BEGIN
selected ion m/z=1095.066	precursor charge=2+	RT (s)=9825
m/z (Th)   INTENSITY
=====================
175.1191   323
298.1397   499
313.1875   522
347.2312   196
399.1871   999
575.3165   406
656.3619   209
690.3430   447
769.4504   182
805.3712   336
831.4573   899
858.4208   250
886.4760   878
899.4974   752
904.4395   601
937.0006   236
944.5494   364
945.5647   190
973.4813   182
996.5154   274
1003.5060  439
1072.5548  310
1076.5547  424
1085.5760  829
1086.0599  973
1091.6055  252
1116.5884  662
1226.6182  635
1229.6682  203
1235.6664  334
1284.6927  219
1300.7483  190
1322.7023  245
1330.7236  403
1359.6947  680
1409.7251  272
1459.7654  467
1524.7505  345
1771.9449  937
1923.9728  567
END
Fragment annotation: [(1086.0599, "parent-18^2"), (1771.9449, "y16"), (886.4760, "y16^2"), (1116.5884, "y10"), (904.4395, "y8"), (313.1875, "internal PSK"), (1459.7654, "y13"), (690.3430, "y6"), (1003.5060, "y9"), (575.3165, "y5"), (1330.7236, "y12"), (805.3712, "y7"), (175.1191, "y1"), (937.0006, "y17^2"), (656.3619, "internal PSKETI"), (1229.6682, "y11")]
Candidate peptides: {"(+43.01)-TATTPSKETILVVDDEASIR": "75%", "something unlisted": "25%"}
Measured neutral mass: 2188.117 Da

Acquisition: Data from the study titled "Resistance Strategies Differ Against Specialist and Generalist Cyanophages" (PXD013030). Recorded for this sample: organism: Synechococcus; treatment: cyanophage infection. Proteolysis was carried out with trypsin. Instrument: Q Exactive, HCD.